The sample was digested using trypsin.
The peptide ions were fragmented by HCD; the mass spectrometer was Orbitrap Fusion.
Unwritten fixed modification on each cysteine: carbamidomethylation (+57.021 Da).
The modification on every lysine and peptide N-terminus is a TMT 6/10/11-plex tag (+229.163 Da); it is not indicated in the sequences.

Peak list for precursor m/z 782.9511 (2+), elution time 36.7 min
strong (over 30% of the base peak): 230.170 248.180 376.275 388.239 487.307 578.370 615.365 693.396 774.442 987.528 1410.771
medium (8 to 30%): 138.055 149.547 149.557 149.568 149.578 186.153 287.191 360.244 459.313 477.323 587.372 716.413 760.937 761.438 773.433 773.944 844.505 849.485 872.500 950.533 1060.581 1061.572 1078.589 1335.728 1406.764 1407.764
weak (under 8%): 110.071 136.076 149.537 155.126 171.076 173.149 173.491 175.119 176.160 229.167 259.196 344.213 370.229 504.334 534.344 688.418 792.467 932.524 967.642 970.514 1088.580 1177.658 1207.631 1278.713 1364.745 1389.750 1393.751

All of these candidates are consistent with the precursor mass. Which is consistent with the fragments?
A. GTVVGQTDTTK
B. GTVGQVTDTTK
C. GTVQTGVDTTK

Option C, GTVQTGVDTTK. Ion types: b and y; matched: 13 for A, 13 for B and 19 for C.

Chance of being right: 99%
Fragment ions:
mz,ion
230.170,tag ion
259.196,a1
287.191,b1
360.244,a2
370.229,b2-H2O
376.275,y1
388.239,b2
459.313,a3
477.323,y2
487.307,b3
578.370,y3
587.372,a4
615.365,b4
688.418,a5
693.396,y4
716.413,b5
773.433,b6
773.944,precursor-H2O++
774.442,precursor-NH3++
792.467,y5
844.505,a7
849.485,y6
872.500,b7
932.524,y7-H2O
950.533,y7
987.528,b8
1060.581,y8-H2O
1061.572,y8-NH3
1078.589,y8
1088.580,b9
1177.658,y9
1278.713,y10